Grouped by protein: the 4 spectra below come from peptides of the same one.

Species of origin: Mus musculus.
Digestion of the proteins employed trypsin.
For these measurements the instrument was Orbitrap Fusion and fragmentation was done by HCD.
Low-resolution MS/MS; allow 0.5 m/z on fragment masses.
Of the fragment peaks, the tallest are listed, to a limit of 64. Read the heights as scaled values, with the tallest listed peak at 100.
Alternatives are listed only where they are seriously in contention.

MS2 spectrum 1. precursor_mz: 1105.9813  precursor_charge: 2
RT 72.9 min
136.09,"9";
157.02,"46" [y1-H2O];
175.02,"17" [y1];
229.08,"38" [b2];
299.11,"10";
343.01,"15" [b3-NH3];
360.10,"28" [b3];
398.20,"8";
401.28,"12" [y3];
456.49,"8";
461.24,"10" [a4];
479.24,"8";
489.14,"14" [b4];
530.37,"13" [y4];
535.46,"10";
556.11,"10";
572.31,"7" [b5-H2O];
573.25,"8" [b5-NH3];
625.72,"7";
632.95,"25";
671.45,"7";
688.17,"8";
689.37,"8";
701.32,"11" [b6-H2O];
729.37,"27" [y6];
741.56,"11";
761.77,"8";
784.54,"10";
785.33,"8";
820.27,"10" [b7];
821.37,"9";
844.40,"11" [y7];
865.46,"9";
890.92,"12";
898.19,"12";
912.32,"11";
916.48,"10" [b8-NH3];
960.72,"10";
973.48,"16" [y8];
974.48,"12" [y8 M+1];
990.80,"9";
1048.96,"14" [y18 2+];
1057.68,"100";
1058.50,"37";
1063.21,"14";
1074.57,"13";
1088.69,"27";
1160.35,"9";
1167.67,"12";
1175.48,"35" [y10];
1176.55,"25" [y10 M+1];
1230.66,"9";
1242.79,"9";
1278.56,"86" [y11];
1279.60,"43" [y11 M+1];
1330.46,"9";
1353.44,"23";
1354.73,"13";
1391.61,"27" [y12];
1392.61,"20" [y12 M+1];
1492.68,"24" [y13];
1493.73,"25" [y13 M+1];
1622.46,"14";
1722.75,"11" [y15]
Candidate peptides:
1. NNMETETLCSDEDAQELLR [0.99]

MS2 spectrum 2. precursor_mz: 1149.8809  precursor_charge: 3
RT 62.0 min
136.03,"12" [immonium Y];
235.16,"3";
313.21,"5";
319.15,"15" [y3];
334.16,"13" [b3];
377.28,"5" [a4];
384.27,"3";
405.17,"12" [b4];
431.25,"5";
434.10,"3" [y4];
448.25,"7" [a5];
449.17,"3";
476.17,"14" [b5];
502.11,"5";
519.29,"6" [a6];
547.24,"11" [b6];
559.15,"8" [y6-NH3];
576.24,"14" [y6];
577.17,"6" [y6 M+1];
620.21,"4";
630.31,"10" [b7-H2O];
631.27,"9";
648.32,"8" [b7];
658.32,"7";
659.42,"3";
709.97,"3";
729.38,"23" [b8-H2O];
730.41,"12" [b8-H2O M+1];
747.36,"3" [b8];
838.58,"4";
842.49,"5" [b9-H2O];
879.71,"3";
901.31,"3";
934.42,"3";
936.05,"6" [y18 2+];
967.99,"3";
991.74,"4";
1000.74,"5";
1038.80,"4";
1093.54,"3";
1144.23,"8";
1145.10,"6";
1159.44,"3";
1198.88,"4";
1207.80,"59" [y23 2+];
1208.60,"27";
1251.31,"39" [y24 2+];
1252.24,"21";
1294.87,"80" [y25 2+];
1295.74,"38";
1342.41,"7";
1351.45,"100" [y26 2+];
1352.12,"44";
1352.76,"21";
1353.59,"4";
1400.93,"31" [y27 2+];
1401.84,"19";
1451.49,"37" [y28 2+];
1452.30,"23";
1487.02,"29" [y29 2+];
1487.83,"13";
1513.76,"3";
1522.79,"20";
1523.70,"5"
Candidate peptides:
1. GLYAAATVISSPSTEELSHDQGDRASLDAADSGR [0.99]

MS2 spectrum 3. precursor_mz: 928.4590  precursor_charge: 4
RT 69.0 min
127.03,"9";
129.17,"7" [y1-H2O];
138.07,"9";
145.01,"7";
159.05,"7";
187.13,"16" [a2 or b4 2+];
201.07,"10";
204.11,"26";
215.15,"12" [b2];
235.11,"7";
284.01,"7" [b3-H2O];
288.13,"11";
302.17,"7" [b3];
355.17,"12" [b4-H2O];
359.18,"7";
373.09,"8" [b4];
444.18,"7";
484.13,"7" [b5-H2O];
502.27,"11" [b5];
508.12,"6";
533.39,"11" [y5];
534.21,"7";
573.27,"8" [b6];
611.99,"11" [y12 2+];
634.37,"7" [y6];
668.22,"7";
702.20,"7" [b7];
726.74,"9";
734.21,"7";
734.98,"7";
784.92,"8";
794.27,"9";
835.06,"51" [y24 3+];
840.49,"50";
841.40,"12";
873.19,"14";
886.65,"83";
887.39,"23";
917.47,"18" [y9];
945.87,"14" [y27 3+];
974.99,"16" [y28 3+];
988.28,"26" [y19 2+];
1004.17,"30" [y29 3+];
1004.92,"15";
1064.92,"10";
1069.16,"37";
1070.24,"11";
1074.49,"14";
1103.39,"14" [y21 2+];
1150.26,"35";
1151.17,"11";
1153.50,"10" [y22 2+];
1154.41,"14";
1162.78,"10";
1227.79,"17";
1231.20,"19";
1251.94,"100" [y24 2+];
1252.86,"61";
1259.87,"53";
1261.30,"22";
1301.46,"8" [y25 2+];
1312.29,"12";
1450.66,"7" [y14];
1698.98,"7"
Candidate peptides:
1. DVSAEAESSSM[Oxidation]VPVTTEEAKPVPMPAHIAVTPSTTK [0.95]

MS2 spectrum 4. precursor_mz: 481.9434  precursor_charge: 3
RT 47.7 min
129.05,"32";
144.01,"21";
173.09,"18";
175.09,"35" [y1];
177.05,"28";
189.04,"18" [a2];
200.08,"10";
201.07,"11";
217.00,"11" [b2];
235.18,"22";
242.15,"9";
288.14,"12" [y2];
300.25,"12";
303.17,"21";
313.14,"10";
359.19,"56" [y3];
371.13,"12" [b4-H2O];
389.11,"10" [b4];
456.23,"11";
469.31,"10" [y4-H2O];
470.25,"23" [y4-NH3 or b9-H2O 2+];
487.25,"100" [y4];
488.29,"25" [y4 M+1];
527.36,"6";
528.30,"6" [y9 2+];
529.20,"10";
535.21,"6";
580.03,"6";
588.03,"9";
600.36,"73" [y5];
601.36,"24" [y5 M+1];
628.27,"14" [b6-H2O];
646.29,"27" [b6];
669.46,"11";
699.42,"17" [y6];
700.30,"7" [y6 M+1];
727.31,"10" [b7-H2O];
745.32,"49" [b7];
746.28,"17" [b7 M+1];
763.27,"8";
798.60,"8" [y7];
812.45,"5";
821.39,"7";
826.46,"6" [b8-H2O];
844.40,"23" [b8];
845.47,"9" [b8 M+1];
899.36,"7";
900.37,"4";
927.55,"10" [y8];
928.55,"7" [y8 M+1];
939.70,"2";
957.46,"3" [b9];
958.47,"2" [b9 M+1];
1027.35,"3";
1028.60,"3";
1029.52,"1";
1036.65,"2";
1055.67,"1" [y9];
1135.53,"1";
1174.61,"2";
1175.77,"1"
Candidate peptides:
1. DTTAKEVVIQAIR [0.99]

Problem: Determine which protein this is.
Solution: Rap guanine nucleotide exchange factor 2 (Rapgef2, Q8CHG7).

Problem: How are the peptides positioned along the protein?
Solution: DTTAKEVVIQAIR (627-639), NNMETETLCSDEDAQELLR (689-707), GLYAAATVISSPSTEELSHDQGDRASLDAADSGR (1212-1245), DVSAEAESSSMVPVTTEEAKPVPMPAHIAVTPSTTK (1350-1385).

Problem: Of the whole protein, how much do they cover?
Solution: They cover 7% of the protein, 102 of its 1496 residues.